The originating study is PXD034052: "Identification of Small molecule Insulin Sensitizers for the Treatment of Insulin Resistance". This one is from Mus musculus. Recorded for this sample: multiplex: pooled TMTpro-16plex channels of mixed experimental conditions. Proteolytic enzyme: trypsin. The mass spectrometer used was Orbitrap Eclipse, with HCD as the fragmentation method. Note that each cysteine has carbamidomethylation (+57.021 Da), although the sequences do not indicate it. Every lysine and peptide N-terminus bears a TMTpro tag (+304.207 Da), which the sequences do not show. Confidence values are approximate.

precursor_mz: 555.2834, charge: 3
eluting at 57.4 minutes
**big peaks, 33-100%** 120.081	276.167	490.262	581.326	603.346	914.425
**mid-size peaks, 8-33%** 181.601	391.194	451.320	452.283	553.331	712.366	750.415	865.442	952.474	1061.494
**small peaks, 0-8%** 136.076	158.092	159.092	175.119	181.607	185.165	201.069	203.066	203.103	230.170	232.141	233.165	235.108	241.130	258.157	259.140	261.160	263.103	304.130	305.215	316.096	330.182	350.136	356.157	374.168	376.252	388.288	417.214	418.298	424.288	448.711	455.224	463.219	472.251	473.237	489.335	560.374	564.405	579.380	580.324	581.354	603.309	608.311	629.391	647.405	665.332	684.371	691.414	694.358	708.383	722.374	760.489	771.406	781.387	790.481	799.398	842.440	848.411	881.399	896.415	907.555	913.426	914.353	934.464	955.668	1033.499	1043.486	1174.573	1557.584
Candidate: FEMSDFIVDTR (99%)
Modified residues: only the fixed ones | Theoretical neutral mass: 1662.8248 Da | Precursor mass error: +2.1 ppm | Cleavages seen: 10 of 10 | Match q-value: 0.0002 | Organism: Mus musculus | Cleavage: one end was not made by the enzyme | Order not shown by the fragments: none
Peak identities: 276.17 (y2) | 914.43 (b5) | 581.33 (b2) | 120.08 (Imm-F) | 490.26 (y4) | 603.35 (y5) | 712.37 (b3) | 750.42 (y6) | 452.28 (b1) | 391.19 (y3) | 1061.49 (b6) | 865.44 (y7) | 952.47 (y8) | 553.33 (a2) | 175.12 (y1) | 233.17 (int FI-CO) | 1033.50 (a6) | 259.14 (y2-NH3) | 305.22 (cleaved tag) | 424.29 (a1) | 799.40 (b4) | 235.11 (int DF-CO) | 896.42 (b5-H2O) | 781.39 (b4-H2O) | 203.07 (int SD) | 684.37 (a3) | 473.24 (y4-NH3) | 374.17 (y3-NH3) | 263.10 (int DF) | 350.14 (int SDF) | 158.09 (y1-NH3) | 261.16 (int FI) | 258.16 (y2-H2O) | 1043.49 (b6-H2O) | 934.46 (y8-H2O) | 694.36 (b3-H2O) | 771.41 (a4) | 472.25 (y4-H2O) | 463.22 (int SDFI) | 1174.57 (b7) | 848.41 (y7-NH3)